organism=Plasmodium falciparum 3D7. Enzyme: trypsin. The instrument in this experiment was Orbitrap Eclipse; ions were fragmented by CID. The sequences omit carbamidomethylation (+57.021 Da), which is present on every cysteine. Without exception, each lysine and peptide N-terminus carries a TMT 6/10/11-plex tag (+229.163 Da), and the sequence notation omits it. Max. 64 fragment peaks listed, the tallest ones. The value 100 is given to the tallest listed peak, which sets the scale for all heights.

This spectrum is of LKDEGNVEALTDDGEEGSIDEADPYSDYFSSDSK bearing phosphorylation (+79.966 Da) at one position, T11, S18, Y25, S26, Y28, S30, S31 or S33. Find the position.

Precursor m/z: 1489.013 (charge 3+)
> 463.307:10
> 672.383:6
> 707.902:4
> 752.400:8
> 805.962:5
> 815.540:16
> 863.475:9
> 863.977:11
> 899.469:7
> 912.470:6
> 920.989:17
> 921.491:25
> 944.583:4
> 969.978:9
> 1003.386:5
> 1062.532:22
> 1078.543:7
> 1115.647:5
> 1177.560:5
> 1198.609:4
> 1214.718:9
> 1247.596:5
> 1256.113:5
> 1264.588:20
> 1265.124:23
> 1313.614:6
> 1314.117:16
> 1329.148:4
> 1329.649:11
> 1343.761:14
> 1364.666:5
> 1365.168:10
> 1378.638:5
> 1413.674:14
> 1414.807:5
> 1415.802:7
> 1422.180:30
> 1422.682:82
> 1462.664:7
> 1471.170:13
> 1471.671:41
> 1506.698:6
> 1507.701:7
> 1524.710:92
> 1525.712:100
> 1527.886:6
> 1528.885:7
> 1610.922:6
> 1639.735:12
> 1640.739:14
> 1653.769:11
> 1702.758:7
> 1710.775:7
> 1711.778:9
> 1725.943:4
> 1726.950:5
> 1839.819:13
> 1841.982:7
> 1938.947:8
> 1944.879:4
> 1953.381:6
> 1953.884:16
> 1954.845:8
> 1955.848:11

The peptide is LKDEGNVEALT[Phospho]DDGEEGSIDEADPYSDYFSSDSK; the site is T11. The evidence from b12 2+ at 912.470, b13 2+ at 969.978 and b13 at 1938.947 fits T11 and not S18. There is a fit between y11 at 1524.710, y12 at 1639.735 and y14 at 1839.819 and T11, and none between y11 at 1524.710, y12 at 1639.735 and y14 at 1839.819 and Y25. T11 accounts for y9 at 1264.588, y11 at 1524.710 and y14 at 1839.819, which S26 cannot do.

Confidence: 98%
Ions assigned:
y11 iso1	1525.712
y11	1524.710
b23-H3PO4 2+ iso1	1422.682
b23 2+ iso1	1471.671
b23-H3PO4 2+	1422.180
b13-H3PO4 2+ iso1	921.491
y7	1062.532
y9	1264.588
b13-H3PO4 2+	920.989
b3	815.540
b20 2+ iso1	1314.117
y12 iso1	1640.739
b8	1343.761
y14	1839.819
b23 2+	1471.170
y12	1639.735
b12-H3PO4 2+ iso1	863.977
y15 iso1	1955.848
b21-H3PO4 2+ iso1	1329.649
y2	463.307
b22-H3PO4 2+ iso1	1365.168
b12-H3PO4 2+	863.475
b13 2+	969.978
b7	1214.718
y13 iso1	1711.778
y5	752.400
y15	1954.845
b13	1938.947
b10 iso1	1528.885
y6	899.469
y13	1710.775
y11-H2O iso1	1507.701
b16-H3PO4 2+	1078.543
b23-NH3 2+	1462.664
b9 iso1	1415.802
b8 2+	672.383
b12 2+	912.470
y11-H2O	1506.698
b20 2+	1313.614
b11-H3PO4	1610.922
b10	1527.886
y8	1177.560
b12-H3PO4 iso1	1726.950
b11-H3PO4 2+	805.962
b22-H3PO4 2+	1364.666
b9	1414.807
b6	1115.647
b19-NH3 2+	1247.596
b9 2+	707.902
b21-H3PO4 2+	1329.148
b4	944.583
b12-H3PO4	1725.943